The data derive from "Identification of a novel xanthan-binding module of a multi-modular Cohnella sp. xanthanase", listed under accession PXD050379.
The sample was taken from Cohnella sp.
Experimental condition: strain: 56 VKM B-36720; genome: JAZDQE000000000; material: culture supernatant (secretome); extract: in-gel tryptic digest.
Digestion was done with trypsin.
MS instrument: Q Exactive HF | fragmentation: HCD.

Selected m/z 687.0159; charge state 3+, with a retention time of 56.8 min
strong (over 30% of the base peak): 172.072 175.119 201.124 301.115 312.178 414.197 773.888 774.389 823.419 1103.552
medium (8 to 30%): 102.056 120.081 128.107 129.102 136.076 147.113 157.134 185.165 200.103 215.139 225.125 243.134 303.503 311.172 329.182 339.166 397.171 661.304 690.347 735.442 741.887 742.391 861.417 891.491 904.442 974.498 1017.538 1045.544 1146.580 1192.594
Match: NGEIVPASVM(ox)ALSLSFDHR [99%]
Modified residues: oxidation on M10 | Theoretical neutral mass: 2058.0204 Da | Mass error: +2.6 ppm | Intensity explained: 68% | Cleavages seen: 12 of 18 | Precursor neutral mass: 2058.026 Da | Order not shown by the fragments: N1-G2, P6-V9, S15-D17
Assigned peaks:
175.12  y1+
312.18  y2+
661.30  y5+
774.39  y6+
861.42  y7+
974.50  y8+
1045.54  y9+
1192.59  y10+
773.89  y14++
823.42  y15++
172.07  b2+
301.12  b3+
414.20  b4+
741.89  y14-CH4SO++
397.17  b4-NH3+
201.12  int LS
215.14  int EI-CO
225.13  int EI-H2O
243.13  int EI
102.06  Imm-E
120.08  Imm-F
742.39  y14-CH4SO++ isotope